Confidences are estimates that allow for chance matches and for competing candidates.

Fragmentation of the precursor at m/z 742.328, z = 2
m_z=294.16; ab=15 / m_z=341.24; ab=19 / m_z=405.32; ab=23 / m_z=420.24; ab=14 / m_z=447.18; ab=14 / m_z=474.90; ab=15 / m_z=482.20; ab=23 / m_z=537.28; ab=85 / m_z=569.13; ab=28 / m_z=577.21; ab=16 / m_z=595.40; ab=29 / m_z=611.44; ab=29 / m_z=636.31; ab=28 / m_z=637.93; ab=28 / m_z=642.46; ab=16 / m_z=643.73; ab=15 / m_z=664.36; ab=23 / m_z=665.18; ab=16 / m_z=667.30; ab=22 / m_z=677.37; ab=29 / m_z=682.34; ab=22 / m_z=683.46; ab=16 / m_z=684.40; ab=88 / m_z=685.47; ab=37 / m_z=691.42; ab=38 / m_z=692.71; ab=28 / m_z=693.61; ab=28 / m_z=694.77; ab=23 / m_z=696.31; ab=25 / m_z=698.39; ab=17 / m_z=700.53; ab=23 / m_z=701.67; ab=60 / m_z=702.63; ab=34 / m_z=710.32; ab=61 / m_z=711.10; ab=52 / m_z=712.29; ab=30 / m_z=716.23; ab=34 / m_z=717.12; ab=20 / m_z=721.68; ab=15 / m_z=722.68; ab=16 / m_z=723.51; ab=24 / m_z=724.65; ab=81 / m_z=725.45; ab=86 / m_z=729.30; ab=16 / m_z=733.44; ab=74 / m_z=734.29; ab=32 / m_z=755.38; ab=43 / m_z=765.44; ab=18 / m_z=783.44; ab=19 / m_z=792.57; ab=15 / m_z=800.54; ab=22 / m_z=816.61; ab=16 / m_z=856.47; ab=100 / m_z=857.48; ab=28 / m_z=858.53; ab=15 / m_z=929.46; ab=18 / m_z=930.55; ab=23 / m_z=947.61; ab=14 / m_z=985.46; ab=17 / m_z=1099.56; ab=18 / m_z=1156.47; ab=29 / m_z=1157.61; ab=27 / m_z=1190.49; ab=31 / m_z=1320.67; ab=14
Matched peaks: 294.16 (y2), 482.20 (b6-NH3), 537.28 (y4), 664.36 (y12^2), 667.30 (y5-NH3), 684.40 (y5), 685.47 (y5 M+1), 729.30 (b8), 733.44 (precursor-H2O^2), 755.38 (y6), 783.44 (b9-NH3), 800.54 (b9), 856.47 (y7), 857.48 (y7 M+1), 929.46 (b10-H2O), 985.46 (y8), 1099.56 (y9), 1156.47 (y10), 1190.49 (b12)
Leading candidate: VGGNGNETAFNEM[+15.9949]K
Match confidence: 99%
Calculated monoisotopic mass: 1482.6409 Da; Share of listed intensity explained: 37%; Observed mass: 1482.641 Da; Order taken from the database: V1-G2, G3-N4, N11-E12, M13-K14

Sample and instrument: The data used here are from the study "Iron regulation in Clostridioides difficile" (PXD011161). Sample species: Clostridioides difficile 050-P50-2011. The sample: material: cells (cytoplasmic proteome); genotype: wild type; treatment: low iron; dose: 0.2 µM iron; time: exponential growth phase; medium: Clostridium difficile minimal medium (CDMM). Digestion of the proteins employed trypsin. Fragmentation: CID; instrument: LTQ Orbitrap Elite. Expect fragment mass errors of up to 0.5 m/z.